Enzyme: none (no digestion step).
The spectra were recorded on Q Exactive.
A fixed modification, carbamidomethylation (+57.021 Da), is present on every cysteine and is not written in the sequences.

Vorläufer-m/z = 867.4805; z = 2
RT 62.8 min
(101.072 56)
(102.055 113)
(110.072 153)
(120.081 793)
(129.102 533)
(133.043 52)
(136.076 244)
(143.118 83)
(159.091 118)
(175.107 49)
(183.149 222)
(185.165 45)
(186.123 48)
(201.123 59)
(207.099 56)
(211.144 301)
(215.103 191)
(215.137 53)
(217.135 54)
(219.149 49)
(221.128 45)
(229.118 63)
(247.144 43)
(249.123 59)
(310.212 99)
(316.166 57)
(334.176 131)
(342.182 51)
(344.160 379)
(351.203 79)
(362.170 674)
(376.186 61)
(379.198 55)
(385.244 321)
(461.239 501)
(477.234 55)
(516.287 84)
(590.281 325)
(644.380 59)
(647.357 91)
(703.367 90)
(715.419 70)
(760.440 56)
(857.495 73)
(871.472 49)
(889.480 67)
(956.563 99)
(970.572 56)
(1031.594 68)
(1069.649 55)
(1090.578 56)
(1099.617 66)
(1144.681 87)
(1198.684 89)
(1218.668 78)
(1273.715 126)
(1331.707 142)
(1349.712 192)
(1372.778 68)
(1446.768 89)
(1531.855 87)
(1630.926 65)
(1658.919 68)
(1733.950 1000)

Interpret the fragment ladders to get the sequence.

The precursor ion (m/z 867.4805, charge 2+) has a neutral mass of 1732.946 Da.

The y series goes from the C-terminus, and its starting value is water plus a proton (19.018):
y? 175.107: +156.089 = a gap consistent with R, or G + V
y? 385.244: +210.137 = a gap consistent with L/I + P
y? 516.287: +131.043 = M
y? 644.380: +128.093 = K
y? 715.419: +71.039 = A
y? 1031.594: +316.175 = an unread stretch
y? 1144.681: +113.087 = L/I
y? 1273.715: +129.034 = E
y? 1372.778: +99.063 = V
Gap between the last y ion and the whole peptide (MH+): 361.18 = an unread stretch

b series read N-terminus first; origin at a proton (1.007):
b2 215.103: +214.096 = a gap consistent with D + V
b3 362.170: +147.067 = F
b4 461.239: +99.069 = V
b5 590.281: +129.042 = E
b6 703.367: +113.086 = L/I
b? 1090.578: +387.211 = an unread stretch
b? 1218.668: +128.090 = K
b? 1349.712: +131.044 = M
b? 1446.768: +97.056 = P
b? 1658.919: +212.151 = a gap consistent with L/I + V
From the end of the b ladder to the whole peptide (MH+, less water): 57.02 = G

Across the two ladders, b 1446.768 to the complement of y 175.107: 113.09 = L/I
Across the two ladders, b 1658.919 to the complement of y 175.107: 99.07 = V

Combined: [214.096]FVEL[316.175]AKMPLVG. These steps give only the mass of each gap. Mass does not tell L from I, so L stands for either.

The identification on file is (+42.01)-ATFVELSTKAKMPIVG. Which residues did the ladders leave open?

214.096 Da is (+42.01)-AT, whose residues add up to 214.095.
316.175 Da is STK, whose residues add up to 316.175.
Whole peptide: calculated 1732.943 Da, measured 1732.946.

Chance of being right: 99%
Annotation: 102.06 -> imm E; 120.08 -> imm F; 175.11 -> y2; 183.15 -> PI-28 internal; 201.12 -> LS internal; 211.14 -> PI internal; 215.10 -> b2; 219.15 -> FV-28 internal; 221.13 -> TF-28 internal; 229.12 -> VE internal; 247.14 -> FV internal; 249.12 -> TF internal; 310.21 -> PIV internal; 334.18 -> a3; 342.18 -> MPI internal; 344.16 -> b3-18; 362.17 -> b3; 376.19 -> FVE internal; 385.24 -> y4; 461.24 -> b4; 477.23 -> TFVE internal; 516.29 -> y5; 590.28 -> b5; 644.38 -> y6; 703.37 -> b6; 715.42 -> y7; 760.44 -> y14^2; 1031.59 -> y10; 1090.58 -> b10; 1144.68 -> y11; 1218.67 -> b11; 1273.72 -> y12; 1331.71 -> b12-18; 1349.71 -> b12; 1372.78 -> y13; 1446.77 -> b13; 1630.93 -> a15; 1658.92 -> b15; 1733.95 -> prec